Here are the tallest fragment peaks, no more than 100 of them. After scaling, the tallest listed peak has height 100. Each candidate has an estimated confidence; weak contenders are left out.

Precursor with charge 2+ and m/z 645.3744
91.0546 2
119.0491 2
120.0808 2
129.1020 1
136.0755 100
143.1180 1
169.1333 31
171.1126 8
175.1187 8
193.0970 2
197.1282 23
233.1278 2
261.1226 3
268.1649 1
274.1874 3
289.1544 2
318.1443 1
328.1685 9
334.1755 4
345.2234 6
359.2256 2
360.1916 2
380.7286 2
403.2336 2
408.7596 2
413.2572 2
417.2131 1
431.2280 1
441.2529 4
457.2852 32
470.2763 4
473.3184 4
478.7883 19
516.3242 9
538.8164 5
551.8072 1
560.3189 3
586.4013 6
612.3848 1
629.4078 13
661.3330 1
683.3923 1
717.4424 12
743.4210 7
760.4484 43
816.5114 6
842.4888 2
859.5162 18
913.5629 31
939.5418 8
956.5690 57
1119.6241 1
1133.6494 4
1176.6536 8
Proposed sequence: IGYPVMIK[Carbamyl]AVR (0.85)
Monoisotopic mass: 1288.7326 Da
Precursor error: +1.3 ppm
Bond coverage: 10 of 10
Neutral mass: 1288.734 Da
Fragment matches: Y immonium at 136.0755, a2+ at 143.1180, int(PV-CO) at 169.1333, b2+ at 171.1126, y1+ at 175.1187, int(PV) at 197.1282, int(YP-CO) at 233.1278, int(YP) at 261.1226, y2+ at 274.1874, int(GYP) at 318.1443, int(PVM) at 328.1685, b3+ at 334.1755, y3+ at 345.2234, int(YPV) at 360.1916, y6++ at 380.7286, a4+ at 403.2336, int(GYPV) at 417.2131, b4+ at 431.2280, int(PVMI) at 441.2529, y8-NH3++ at 470.2763, y8++ at 478.7883, y4+ at 516.3242, y9-NH3++ at 551.8072, y9++ at 560.3189, y5-NH3+ at 612.3848, y5+ at 629.4078, b6+ at 661.3330, int(PVMIK[Carbamyl]A) at 683.3923, y6-NH3+ at 743.4210, y6+ at 760.4484, y7-NH3+ at 842.4888, y7+ at 859.5162, y8-NH3+ at 939.5418, y8+ at 956.5690, y9+ at 1119.6241, y10+ at 1176.6536

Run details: The specimen is from Homo sapiens. Sample details: strain: SH-SY5Y; material: cells; genotype: stably expressing Tau minigene; treatment: GAPDH mRNA probe pull-down (control); extract: RNA antisense purification after UV crosslinking. Digestion was done with trypsin. Acquisition details: instrument Q Exactive HF, fragmentation HCD.